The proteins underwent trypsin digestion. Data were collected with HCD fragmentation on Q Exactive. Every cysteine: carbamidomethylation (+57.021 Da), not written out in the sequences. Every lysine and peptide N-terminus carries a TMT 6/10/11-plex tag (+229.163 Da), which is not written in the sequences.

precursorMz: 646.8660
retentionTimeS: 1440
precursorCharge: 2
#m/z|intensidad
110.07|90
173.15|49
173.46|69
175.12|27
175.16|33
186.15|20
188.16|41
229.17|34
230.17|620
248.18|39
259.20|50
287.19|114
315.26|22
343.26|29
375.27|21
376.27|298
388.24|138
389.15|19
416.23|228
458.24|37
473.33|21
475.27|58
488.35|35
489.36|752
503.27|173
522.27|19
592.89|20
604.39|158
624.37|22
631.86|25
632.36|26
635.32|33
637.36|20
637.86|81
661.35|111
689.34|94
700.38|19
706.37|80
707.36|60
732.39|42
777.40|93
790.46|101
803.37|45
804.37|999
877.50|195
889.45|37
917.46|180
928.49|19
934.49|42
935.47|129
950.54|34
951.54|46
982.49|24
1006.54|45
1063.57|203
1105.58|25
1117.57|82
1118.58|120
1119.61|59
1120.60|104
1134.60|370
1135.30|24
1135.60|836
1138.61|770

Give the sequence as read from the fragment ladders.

The precursor m/z of 646.8660 at charge 2+ translates to a neutral mass of 1291.717 Da.

The y-ion series, read from the C-terminus, with a start of 19.018 (water plus a proton):
y1 376.27: +357.25 = K(+229.16)
y2 489.36: +113.09 = L/I
y3 604.39: +115.03 = D
y4 790.46: +186.07 = W
y5 877.50: +87.04 = S
y6 1006.54: +129.04 = E
From the end of the y ladder to the whole peptide (MH+): 286.18 = G with the terminal +229.16

b series, reading in from the N-terminus, initial value a proton (1.007):
b1 287.19: +286.18 = G with the terminal +229.16
b2 416.23: +129.04 = E
b3 503.27: +87.04 = S
b4 689.34: +186.07 = W
b5 804.37: +115.03 = D
b6 917.46: +113.09 = L/I
Interval from the last b ion to the full peptide (MH+ less H2O): 357.25 = K(+229.16)

With a calculated mass of 1291.718 Da, GESWDLK is the matched peptide. These steps cannot tell L from I.

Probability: 99%
Peak annotations:
intact tag 230.17
a1 259.20
b1 287.19
y1 376.27
a2 388.24
b2 416.23
a3 475.27
y2 489.36
b3 503.27
y3 604.39
precursor-H2O^2 637.86
a4 661.35
b4 689.34
y4 790.46
b5 804.37
y5 877.50
b6 917.46
y6 1006.54